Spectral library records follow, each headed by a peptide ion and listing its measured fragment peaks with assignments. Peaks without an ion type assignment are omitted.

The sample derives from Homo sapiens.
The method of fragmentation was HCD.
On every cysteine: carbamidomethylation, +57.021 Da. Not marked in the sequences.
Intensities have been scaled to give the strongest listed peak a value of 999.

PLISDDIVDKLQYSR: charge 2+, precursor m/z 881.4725
136.075,602 = Y immonium
173.128,136 = internal IS-28
175.119,257 = y1
183.149,623 = a2
199.181,276 = internal LI-28
201.123,273 = internal IS
211.144,999 = b2
227.174,223 = internal LI
242.149,176 = internal LQ
324.227,195 = b3
425.215,167 = y3
526.286,257 = b5
553.272,255 = y4
641.310,348 = b6
666.352,346 = y5
719.858,261 = y12^2+
776.403,587 = y13^2+
794.451,583 = y6
832.945,181 = y14^2+
872.478,249 = parent-18^2+
909.474,544 = y7
950.492,146 = b9-18
1008.541,504 = y8
1121.636,149 = y9
1236.652,394 = y10
1351.678,220 = y11
1438.713,924 = y12
1551.803,293 = y13
How sure: confident, 99%

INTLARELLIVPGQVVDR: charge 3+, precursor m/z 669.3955
155.081,16 = internal PG
157.133,12 = internal LA-28
175.118,95 = y1
185.128,13 = internal LA
199.179,10 = internal LL-28
215.138,11 = internal TL
227.174,20 = internal LL
243.133,23 = internal EL
283.139,41 = internal PGQ
290.144,11 = y2
356.215,24 = internal ELL
377.198,19 = y7-17^2+
382.207,31 = internal VPGQ
385.710,250 = y7^2+
389.213,25 = y3
399.724,26 = b7^2+
435.244,34 = y8^2+
442.270,47 = b4
456.267,101 = b8^2+
469.301,10 = internal ELLI
481.275,12 = internal PGQVV
488.281,38 = y4
512.810,77 = b9^2+
569.351,15 = b10^2+
596.301,17 = internal PGQVVD
616.341,29 = y5
656.332,10 = y6-17
673.360,118 = y6
752.404,11 = y7-18
753.388,23 = y7-17
770.412,999 = y7
798.442,54 = b7
869.483,125 = y8
883.533,11 = a8
911.529,166 = b8
982.567,56 = y9
1024.613,360 = b9
1109.705,36 = a10
1137.696,211 = b10
1208.766,50 = a11
1236.764,120 = b11
How sure: confident, 98%

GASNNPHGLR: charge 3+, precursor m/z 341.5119
110.073,59 = H immonium
129.067,288 = b2
158.094,23 = y1-17
174.089,38 = internal SN-28
175.121,152 = y1
184.073,89 = internal SN-18
201.100,27 = internal NN-28
202.084,432 = internal SN
207.126,43 = internal PH-28
229.095,60 = internal NN
235.121,76 = internal PH
241.647,308 = y4^2+
288.206,41 = y2
290.174,409 = y5^2+
298.118,27 = internal SNN-18
308.174,196 = internal HGL
316.129,68 = internal SNN
335.509,31 = parent-18^3+
338.684,92 = y6-17^2+
345.227,618 = y3
347.196,125 = y6^2+
395.705,112 = y7-17^2+
404.218,103 = y7^2+
438.729,40 = y8-18^2+
439.222,214 = y8-17^2+
447.735,339 = y8^2+
465.262,34 = y4-17
482.288,292 = y4
562.318,37 = y5-17
579.341,999 = y5
676.360,29 = y6-17
693.385,195 = y6
How sure: confident, 99%

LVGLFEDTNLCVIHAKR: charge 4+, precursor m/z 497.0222
102.055,119 = E immonium
110.072,100 = H immonium
120.081,999 = F immonium
133.043,42 = C(cam) immonium
143.118,292 = internal GL-28
171.113,81 = internal GL
175.119,213 = y1
185.165,765 = a2
189.087,48 = internal DT-28
199.071,40 = internal DT-18
200.139,72 = internal AK
213.159,275 = b2
216.098,70 = internal TN
217.081,58 = internal DT
233.165,60 = internal LF-28
249.123,151 = internal FE-28
261.160,42 = internal LF
270.180,326 = b3
277.119,167 = internal FE
318.181,118 = internal GLF
329.182,39 = internal TNL
355.270,118 = a4
362.235,297 = y6^2+
383.264,63 = b4
392.145,65 = internal FED
433.735,61 = y7-17^2+
442.250,648 = y7^2+
498.792,473 = y8^2+
547.300,172 = y9-17^2+
555.813,364 = y9^2+
597.825,166 = y10-17^2+
606.337,290 = y10^2+
654.847,136 = y11-18^2+
655.342,195 = y11-17^2+
663.849,315 = y11^2+
719.367,142 = y12-18^2+
719.864,205 = y12-17^2+
723.466,122 = y6
728.372,228 = y12^2+
792.900,70 = y13-18^2+
793.397,131 = y13-17^2+
801.904,183 = y13^2+
883.493,151 = y7
How sure: confident, 99%

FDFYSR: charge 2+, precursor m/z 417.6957
120.082,999 = F immonium
136.077,55 = Y immonium
158.093,26 = y1-17
175.120,75 = y1
235.109,235 = a2
245.126,77 = y2-17
262.152,100 = y2
263.104,147 = b2
283.146,53 = internal FY-28
311.140,14 = internal FY
408.192,52 = y3-17
425.217,213 = y3
554.272,30 = y4-18
555.265,33 = y4-17
572.286,597 = y4
669.302,44 = y5-18
687.314,471 = y5
How sure: confident, 99%

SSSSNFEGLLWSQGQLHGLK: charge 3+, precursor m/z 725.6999
157.061,286 = b2-18
159.092,781 = W immonium
175.071,381 = b2
244.092,317 = b3-18
300.157,166 = internal EGL
317.218,374 = y3
454.277,396 = y4
567.363,187 = y5
577.307,156 = y10^2+
718.900,202 = y13^2+
719.399,242 = y13^2+ 13C
752.444,540 = y7
783.422,192 = y14^2+
783.930,221 = y14^2+ 13C
856.957,225 = y15^2+
863.471,160 = y8-17
880.498,296 = y8
967.532,999 = y9
1153.610,833 = y10
1266.688,387 = y11
1436.805,154 = y13
1437.797,200 = y13 13C
How sure: confident, 99%